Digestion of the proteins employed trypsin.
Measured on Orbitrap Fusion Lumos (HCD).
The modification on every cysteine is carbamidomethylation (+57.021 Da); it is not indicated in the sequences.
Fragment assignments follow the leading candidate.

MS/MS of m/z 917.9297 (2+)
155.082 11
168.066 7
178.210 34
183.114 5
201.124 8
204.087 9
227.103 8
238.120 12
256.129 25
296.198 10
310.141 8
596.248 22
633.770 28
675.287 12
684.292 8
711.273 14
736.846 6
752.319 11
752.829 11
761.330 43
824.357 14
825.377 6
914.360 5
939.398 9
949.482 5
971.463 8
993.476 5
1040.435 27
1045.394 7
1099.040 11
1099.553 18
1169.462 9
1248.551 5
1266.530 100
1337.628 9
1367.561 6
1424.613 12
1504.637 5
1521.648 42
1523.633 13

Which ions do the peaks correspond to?
596.248 y5, 711.273 y6, 824.357 y7, 1040.435 y9, 1266.530 y11, 633.770 y11^2+, 684.292 y12^2+, 1424.613 y13, 1521.648 y14, 761.330 y14^2+, 201.124 b2, 675.287 y12-H2O^2+, 1504.637 y14-NH3, 752.319 y14-H2O^2+, 183.114 b2-H2O, 296.198 b3-H2O, 155.082 int(PG), 227.103 int(PE), 238.120 int(PGT-H2O), 256.129 int(PGT)

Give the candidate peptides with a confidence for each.
ISIPGTPETDIDSSCSR (99%)

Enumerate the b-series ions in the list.
b2.